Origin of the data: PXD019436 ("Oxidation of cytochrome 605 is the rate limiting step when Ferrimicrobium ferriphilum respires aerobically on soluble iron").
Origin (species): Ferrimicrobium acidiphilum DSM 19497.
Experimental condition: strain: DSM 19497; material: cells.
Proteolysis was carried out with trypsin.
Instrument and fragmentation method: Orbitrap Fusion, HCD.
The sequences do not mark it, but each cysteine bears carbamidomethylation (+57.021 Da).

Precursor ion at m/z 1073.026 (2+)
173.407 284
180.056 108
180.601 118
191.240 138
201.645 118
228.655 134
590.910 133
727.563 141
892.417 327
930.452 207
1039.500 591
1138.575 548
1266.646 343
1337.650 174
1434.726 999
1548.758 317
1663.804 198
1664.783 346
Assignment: DLGPVDNPAQVFSETSLEAR
Est. probability: 0.90
Modifications: none | Calculated monoisotopic mass: 2144.0386 Da | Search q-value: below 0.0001 | Source protein: Molybdate ABC transporter periplasmic substrate-binding protein (FEAC_29540, A0A0D8FQA8) | Organism: Ferrimicrobium acidiphilum | Termini: one end was not made by the enzyme
Ions assigned: 1039.500 = y9 | 1138.575 = y10 | 1266.646 = y11 | 1337.650 = y12 | 1434.726 = y13 | 1548.758 = y14 | 1663.804 = y15 | 930.452 = y17²⁺